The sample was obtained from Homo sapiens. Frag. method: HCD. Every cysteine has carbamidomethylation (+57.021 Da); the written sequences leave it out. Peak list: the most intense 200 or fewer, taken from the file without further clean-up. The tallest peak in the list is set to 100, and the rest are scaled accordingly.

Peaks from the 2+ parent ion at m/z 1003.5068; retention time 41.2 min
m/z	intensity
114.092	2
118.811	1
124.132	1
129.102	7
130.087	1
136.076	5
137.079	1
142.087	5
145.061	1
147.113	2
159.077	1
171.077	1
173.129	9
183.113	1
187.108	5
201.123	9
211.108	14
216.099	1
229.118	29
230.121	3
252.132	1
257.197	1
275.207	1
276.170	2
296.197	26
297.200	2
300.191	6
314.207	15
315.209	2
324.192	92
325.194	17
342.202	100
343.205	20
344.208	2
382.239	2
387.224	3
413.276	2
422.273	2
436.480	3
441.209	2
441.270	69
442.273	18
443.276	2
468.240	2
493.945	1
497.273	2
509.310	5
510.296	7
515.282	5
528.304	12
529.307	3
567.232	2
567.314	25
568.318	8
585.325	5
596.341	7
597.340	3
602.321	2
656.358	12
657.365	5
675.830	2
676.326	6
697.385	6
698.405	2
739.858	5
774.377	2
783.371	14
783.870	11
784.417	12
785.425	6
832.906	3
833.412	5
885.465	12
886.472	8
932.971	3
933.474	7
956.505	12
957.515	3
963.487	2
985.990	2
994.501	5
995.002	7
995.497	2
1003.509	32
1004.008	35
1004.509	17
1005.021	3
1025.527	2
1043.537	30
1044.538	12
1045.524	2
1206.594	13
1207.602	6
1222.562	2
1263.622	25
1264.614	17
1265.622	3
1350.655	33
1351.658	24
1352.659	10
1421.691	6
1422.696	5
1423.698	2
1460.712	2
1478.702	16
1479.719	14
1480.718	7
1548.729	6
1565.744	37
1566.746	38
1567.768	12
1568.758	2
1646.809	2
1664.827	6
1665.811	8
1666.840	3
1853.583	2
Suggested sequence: (ac)-VSLVSGASGYSATSTSSFKK (very high, 99%)
Modifications: acetylation on the N-terminus
Formula: C87H140N22O32
Monoisotopic mass: 2005.0004 Da
Precursor error: -0.7 ppm
Explained intensity: 87%
Bonds covered: 19 of 19
Protein match: Ceramide transfer protein (CERT1, Q9Y5P4)
Species: Homo sapiens
Observed mass: 2004.999 Da
Ions assigned: 147.113 is y1, 275.207 is y2, 422.273 is y3, 509.310 is y4, 596.341 is y5, 697.385 is y6, 784.417 is y7, 885.465 is y8, 956.505 is y9, 1043.537 is y10, 1206.594 is y11, 1263.622 is y12, 1350.655 is y13, 675.830 is y13^2+, 1421.691 is y14, 1478.702 is y15, 739.858 is y15^2+, 1565.744 is y16, 783.371 is y16^2+, 1664.827 is y17, 832.906 is y17^2+, 932.971 is y19^2+, 142.087 is b1, 229.118 is b2, 342.202 is b3, 441.270 is b4, 528.304 is b5, 585.325 is b6, 656.358 is b7, 963.487 is b10, 129.102 is y1-18, 130.087 is y1-17, 257.197 is y2-18, 1025.527 is y10-18, 1460.712 is y15-18, 1548.729 is y16-17, 774.377 is y16-18^2+, 1646.809 is y17-18, 211.108 is b2-18, 324.192 is b3-18, 510.296 is b5-18, 567.314 is b6-18, 114.092 is a1, 201.123 is a2, 314.207 is a3, 413.276 is a4, 994.501 is precursor-18^2+, 995.002 is precursor-17^2+, 1003.509 is precursor^2+, 145.061 is int SG, 159.077 is int AS, 187.108 is int VS, 216.099 is int SGA, 276.170 is int FK, 300.191 is int SLV, 387.224 is int SLVS, 136.076 is imm Y, 137.079 is imm Y iso1, 230.121 is b2 iso1, 315.209 is a3 iso1, 325.194 is b3-18 iso1, 343.205 is b3 iso1, 344.208 is b3 iso2, 442.273 is b4 iso1, 443.276 is b4 iso2, 529.307 is b5 iso1, 568.318 is b6-18 iso1, 597.340 is y5 iso1, 657.365 is b7 iso1, 783.870 is y16^2+ iso1, 785.425 is y7 iso1, 833.412 is y17^2+ iso1, 886.472 is y8 iso1, 957.515 is y9 iso1, 995.497 is precursor-17^2+ iso1, 1004.008 is precursor^2+ iso1, 1004.509 is precursor^2+ iso2, 1044.538 is y10 iso1, 1207.602 is y11 iso1, 1351.658 is y13 iso1, 1352.659 is y13 iso2, 1422.696 is y14 iso1, 1423.698 is y14 iso2, 1566.746 is y16 iso1